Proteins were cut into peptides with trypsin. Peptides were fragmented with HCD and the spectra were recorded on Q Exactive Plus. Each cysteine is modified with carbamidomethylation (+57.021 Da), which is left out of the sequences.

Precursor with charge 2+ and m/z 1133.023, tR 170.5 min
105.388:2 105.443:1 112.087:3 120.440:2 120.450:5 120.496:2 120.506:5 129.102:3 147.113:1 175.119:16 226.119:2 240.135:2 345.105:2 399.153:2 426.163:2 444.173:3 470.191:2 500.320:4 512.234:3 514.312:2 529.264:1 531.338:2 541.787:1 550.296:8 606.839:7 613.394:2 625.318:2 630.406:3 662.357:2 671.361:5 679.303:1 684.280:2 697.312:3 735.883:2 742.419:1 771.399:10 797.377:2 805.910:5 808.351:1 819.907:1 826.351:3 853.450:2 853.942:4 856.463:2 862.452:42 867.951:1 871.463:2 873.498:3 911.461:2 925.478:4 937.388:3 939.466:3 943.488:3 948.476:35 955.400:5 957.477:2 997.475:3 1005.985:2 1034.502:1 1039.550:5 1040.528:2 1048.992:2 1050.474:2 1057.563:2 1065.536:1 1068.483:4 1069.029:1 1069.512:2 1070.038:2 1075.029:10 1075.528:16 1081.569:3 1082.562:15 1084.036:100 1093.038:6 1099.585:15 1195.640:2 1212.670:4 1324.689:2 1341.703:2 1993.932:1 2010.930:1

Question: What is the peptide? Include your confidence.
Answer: VGDGDLS[Phospho]AEEIPENEVSLRR (prob. 0.99)

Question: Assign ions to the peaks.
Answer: 112.087 = imm R-NH3, 129.102 = a2, 175.119 = y1, 345.105 = internal GDGD, 426.163 = b5-H2O, 444.173 = b5, 470.191 = internal PENE, 514.312 = y4-NH3, 531.338 = y4, 606.839 = y10++, 630.406 = y5, 662.357 = y11-H2O++, 671.361 = y11++, 697.312 = b8-H3PO4, 735.883 = y12++, 742.419 = y6-NH3, 771.399 = y13++, 805.910 = y14-H3PO4++, 826.351 = b9-H3PO4, 856.463 = y7-NH3, 862.452 = y15-H3PO4++, 873.498 = y7, 948.476 = y17-H3PO4++, 955.400 = b10-H3PO4, 997.475 = y17++, 1005.985 = y18-H3PO4++, 1034.502 = y19-H3PO4++, 1068.483 = b11-H3PO4, 1081.569 = y9-H2O, 1082.562 = y9-NH3, 1084.036 = precursor-H3PO4++, 1099.585 = y9, 1195.640 = y10-NH3, 1212.670 = y10, 1324.689 = y11-NH3, 1341.703 = y11, 1993.932 = y17

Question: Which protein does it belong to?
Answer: Ribosomal RNA processing protein 1 homolog B (RRP1B, Q14684), residues 239 to 258.